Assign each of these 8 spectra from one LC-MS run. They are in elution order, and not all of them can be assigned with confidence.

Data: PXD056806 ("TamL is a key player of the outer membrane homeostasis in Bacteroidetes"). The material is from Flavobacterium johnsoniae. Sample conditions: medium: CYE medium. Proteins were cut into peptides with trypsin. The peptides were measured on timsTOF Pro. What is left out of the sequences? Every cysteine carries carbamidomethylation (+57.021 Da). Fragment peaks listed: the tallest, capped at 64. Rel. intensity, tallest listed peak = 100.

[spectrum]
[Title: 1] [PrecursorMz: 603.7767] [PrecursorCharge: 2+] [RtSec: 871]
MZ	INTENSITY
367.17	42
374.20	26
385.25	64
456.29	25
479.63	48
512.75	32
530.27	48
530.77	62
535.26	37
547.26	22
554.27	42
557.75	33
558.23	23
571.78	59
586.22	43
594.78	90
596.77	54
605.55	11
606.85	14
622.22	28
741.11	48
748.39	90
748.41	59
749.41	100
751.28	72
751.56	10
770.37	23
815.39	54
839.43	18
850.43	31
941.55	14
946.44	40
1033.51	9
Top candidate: M[Oxidation]SSHYEAPIR
Conf.: 0.90
Modifications: oxidation on M1
Molecular formula: C51H79N15O17S
Share of listed intensity explained: 37%
Order not shown by the fragments: S2-H4, P8-R10
Matched peaks: 385.25 = y3; 456.29 = y4; 530.27 = y9^2; 530.77 = y9^2 iso1; 571.78 = precursor-CH4SO^2; 594.78 = precursor-H2O^2; 622.22 = b5; 748.41 = y6; 751.28 = b6

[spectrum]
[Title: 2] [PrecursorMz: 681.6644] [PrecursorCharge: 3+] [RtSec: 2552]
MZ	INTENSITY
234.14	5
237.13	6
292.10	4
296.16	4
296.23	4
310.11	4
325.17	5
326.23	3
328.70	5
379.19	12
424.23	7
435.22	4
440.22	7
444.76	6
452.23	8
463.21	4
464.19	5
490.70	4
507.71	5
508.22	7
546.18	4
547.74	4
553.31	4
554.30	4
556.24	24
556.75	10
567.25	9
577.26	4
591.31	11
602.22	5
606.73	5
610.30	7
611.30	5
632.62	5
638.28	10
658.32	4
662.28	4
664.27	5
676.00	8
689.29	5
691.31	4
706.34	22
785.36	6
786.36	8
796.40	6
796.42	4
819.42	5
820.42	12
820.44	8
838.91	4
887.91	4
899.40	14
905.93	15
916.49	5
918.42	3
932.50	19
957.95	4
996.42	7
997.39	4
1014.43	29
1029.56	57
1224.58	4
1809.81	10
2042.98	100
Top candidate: ASGHVDAFNDPLIDNKDSK
Conf.: 0.99
Modifications: none
Molecular formula: C87H135N25O32
Share of listed intensity explained: 64%
Order not shown by the fragments: A1-V5, N15-D17, S18-K19
Matched peaks: 234.14 = y2; 296.16 = y5^2; 424.23 = a5; 452.23 = b5; 507.71 = b10^2; 556.24 = b11^2; 567.25 = b6; 591.31 = y5; 638.28 = b7; 676.00 = precursor-NH3^3; 706.34 = y6; 785.36 = b8; 796.40 = y14^2; 819.42 = y7; 838.91 = b16-H2O^2; 899.40 = b9; 905.93 = y16-NH3^2; 932.50 = y8; 996.42 = b10-H2O; 997.39 = b10-NH3; 1014.43 = b10; 1029.56 = y9; 1224.58 = b12; 2042.98 = precursor

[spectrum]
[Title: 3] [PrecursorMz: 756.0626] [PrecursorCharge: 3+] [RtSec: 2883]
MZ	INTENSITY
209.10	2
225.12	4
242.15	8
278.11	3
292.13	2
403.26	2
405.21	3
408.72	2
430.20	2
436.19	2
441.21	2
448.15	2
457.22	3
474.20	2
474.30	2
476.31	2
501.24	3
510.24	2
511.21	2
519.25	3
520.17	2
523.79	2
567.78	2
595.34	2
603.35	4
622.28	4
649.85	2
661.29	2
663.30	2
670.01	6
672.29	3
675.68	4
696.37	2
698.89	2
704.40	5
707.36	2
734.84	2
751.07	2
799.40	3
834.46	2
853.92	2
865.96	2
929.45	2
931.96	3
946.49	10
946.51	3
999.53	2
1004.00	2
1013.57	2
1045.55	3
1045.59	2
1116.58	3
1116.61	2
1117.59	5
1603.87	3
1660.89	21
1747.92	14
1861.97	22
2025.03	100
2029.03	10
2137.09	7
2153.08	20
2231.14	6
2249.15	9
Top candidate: LQYNSGSISSLAVNQTEAQKK
Conf.: 0.99
Modifications: none
Molecular formula: C96H160N28O35
Share of listed intensity explained: 68%
Order not shown by the fragments: S7-L11, N14-Q15, Q19-K21
Matched peaks: 225.12 = b2-NH3; 242.15 = b2; 278.11 = internal YN; 403.26 = y3; 405.21 = b3; 474.30 = y4; 501.24 = b4-H2O; 519.25 = b4; 603.35 = y5; 649.85 = y12-H2O^2; 663.30 = b6; 675.68 = y19^3; 704.40 = y6; 865.96 = y17-NH3^2; 929.45 = y8-NH3; 946.49 = y8; 1004.00 = y19-H2O^2; 1045.55 = y9; 1116.61 = y10; 1603.87 = y15; 1660.89 = y16; 1747.92 = y17; 1861.97 = y18; 2025.03 = y19; 2153.08 = y20

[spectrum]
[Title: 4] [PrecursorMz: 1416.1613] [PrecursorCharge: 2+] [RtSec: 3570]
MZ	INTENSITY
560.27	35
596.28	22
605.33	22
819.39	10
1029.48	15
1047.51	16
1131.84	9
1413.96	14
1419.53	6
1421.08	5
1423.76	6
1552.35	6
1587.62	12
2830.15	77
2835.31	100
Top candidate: VSGGASTATSEVAELTYGGTNSADNSGSIK
Conf.: 0.60
Matched peaks: 560.27 = b7; 605.33 = y6; 819.39 = b10; 1029.48 = b12-H2O; 1047.51 = b12

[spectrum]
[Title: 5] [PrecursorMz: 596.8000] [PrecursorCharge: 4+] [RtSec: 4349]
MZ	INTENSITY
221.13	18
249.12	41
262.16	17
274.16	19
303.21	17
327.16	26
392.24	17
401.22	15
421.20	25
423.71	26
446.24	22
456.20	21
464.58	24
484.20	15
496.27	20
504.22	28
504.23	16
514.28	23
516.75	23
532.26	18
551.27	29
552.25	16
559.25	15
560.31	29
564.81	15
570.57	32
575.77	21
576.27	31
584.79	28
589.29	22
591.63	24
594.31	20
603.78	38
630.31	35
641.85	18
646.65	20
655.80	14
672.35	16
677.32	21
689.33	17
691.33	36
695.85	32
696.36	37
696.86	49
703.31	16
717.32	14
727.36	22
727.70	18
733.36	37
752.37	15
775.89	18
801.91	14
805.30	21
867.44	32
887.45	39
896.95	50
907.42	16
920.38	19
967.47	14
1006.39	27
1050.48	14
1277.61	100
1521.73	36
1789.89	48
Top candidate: GLEFFGTIELASGGDKAGTDDKR
Conf.: 0.90
Modifications: none
Molecular formula: C103H162N28O37
Share of listed intensity explained: 26%
Order not shown by the fragments: G1-F4, F5-G6, I8-E9, S12-A17, G18-D21, K22-R23
Matched peaks: 303.21 = y2; 551.27 = y11-H2O^2; 576.27 = b5-H2O; 603.78 = y12^2; 630.31 = y13-H2O^2; 646.65 = y19^3; 691.33 = y6; 695.85 = y14^2; 752.37 = b7; 867.44 = y17^2; 887.45 = y18-NH3^2; 1277.61 = y13

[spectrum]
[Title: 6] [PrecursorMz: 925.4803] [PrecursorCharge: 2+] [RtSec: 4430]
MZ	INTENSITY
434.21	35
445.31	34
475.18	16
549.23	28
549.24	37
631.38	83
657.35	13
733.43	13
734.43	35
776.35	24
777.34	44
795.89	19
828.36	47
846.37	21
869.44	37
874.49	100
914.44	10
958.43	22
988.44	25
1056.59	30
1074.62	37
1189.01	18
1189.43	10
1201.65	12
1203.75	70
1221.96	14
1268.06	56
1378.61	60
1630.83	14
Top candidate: IFGDDLDSLAATADKLGK
Conf.: 0.60
Matched peaks: 445.31 = y4; 631.38 = y6; 776.35 = b7; 874.49 = y9; 1056.59 = y11-H2O; 1074.62 = y11

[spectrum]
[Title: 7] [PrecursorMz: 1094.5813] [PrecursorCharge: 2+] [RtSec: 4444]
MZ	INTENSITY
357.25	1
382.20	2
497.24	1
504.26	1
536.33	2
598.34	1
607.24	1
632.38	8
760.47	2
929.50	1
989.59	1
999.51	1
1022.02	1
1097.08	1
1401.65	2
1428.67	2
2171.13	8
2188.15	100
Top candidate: ALSISENEIENEVKPFIQK
Conf.: 0.60
Matched peaks: 632.38 = y5; 760.47 = y6; 1428.67 = b13; 2188.15 = precursor

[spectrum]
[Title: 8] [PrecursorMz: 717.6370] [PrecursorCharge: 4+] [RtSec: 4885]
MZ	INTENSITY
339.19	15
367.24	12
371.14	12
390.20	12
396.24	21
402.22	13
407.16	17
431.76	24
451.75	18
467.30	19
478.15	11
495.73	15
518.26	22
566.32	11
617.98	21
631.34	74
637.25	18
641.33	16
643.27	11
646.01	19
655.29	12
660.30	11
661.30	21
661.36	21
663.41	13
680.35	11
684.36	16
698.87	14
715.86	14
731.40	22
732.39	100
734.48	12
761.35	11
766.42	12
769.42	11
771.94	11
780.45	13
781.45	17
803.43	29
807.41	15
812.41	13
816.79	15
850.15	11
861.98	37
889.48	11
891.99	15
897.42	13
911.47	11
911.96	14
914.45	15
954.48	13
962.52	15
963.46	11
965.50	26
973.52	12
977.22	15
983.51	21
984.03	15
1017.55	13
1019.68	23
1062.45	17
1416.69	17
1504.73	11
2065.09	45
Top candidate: THVVIIQAVLDRDVYQDVATIDVER
Conf.: 0.90
Modifications: none
Molecular formula: C126H207N35O41
Share of listed intensity explained: 40%
Order not shown by the fragments: T1-I6, V9-L10, D11-V14, Q16-D17, D22-R25
Matched peaks: 396.24 = b7^2; 402.22 = y7^2; 431.76 = b8^2; 451.75 = y8^2; 518.26 = y4; 631.34 = y5; 663.41 = b6; 732.39 = y6; 771.94 = b14-NH3^2; 780.45 = b14^2; 803.43 = y7; 861.98 = b15^2; 897.42 = y15^2; 983.51 = b17^2; 1504.73 = y13-H2O; 2065.09 = b18